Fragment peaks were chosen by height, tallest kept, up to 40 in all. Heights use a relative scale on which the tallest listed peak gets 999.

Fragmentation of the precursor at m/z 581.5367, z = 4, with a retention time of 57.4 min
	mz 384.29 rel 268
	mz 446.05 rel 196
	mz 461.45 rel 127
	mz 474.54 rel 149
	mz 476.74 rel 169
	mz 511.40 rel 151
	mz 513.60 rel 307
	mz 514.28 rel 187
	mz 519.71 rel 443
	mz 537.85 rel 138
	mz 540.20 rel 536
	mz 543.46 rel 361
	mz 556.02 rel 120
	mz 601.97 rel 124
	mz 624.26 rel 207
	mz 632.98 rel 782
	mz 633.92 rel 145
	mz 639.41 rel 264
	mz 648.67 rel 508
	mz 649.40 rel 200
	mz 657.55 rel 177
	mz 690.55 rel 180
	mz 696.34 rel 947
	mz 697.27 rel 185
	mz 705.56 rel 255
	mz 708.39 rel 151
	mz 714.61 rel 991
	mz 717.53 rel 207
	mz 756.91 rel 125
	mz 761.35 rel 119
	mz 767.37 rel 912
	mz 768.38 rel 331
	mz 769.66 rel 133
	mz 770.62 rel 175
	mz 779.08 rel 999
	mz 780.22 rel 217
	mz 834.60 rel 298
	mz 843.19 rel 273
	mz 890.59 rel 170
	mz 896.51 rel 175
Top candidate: VIHIINAEMENYEAGVYTEK 99%
Mods: none; Theoretical neutral mass: 2322.1202 Da; Precursor error: -1.1 ppm; Intensity explained: 62%; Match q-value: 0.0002; Observed mass: 2322.118 Da; Order not shown by the fragments: V1-N6, E10-N11, Y17-K20
What each peak is: b(13)^2 (779.08), b(12)^2 (714.61), y(6) (696.34), y(7) (767.37), b(11)^2 (632.98), y(4) (540.20), y(7) 13C (768.38), b(15)^2 (843.19), y(7)^2 (384.29), y(5) (639.41), b(12)-H2O^2 (705.56), y(12)^2 (717.53), y(6) 13C (697.27), b(6) (690.55), y(8) (896.51), b(8) (890.59), b(9)^2 (511.40), b(7) (761.35)

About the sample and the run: Organisms in this study: Mus musculus and Rattus norvegicus. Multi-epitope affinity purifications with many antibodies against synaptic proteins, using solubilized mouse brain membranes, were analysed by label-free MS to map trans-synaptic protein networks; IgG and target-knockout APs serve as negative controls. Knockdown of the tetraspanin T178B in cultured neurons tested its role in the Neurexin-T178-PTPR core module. Sample conditions: material: brain membrane fraction; treatment: affinity purification with anti-NRX1A; method: Orbitrap Elite, CID top10. Protein cleavage by trypsin. MS/MS fragmentation: CID. MS2 resolution: low (0.5 m/z tolerance).